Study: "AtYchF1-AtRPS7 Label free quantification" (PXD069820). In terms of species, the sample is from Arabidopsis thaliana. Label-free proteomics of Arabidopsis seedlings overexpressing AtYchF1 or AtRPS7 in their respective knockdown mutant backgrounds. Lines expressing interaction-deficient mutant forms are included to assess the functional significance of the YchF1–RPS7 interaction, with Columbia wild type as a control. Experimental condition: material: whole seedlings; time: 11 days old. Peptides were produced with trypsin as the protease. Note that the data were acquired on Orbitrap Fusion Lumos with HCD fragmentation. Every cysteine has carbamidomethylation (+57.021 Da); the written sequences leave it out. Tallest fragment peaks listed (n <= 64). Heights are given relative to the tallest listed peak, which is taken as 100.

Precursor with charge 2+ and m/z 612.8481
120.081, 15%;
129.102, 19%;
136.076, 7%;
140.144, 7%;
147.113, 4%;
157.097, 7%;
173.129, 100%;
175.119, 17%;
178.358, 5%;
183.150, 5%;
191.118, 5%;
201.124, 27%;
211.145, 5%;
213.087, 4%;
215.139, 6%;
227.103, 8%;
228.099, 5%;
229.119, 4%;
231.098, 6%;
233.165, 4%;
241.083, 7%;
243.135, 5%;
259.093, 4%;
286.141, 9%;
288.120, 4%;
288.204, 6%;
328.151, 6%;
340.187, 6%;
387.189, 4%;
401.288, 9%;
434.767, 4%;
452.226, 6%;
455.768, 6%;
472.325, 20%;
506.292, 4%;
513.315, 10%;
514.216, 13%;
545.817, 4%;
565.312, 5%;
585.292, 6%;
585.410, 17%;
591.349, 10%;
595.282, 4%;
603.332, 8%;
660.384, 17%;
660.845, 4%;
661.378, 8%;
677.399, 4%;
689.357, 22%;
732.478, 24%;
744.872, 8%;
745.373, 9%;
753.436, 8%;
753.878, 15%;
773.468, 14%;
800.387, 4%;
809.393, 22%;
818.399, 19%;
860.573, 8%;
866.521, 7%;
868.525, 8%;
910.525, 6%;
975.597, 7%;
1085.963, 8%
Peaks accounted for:
175.119	y1
513.315	y4
660.384	y5
773.468	y6
910.525	y7
455.768	y7^2
506.292	y8^2
452.226	b4
565.312	b5
120.081	F immonium
Best hit: (carb)-GITHLFPIQR, 30%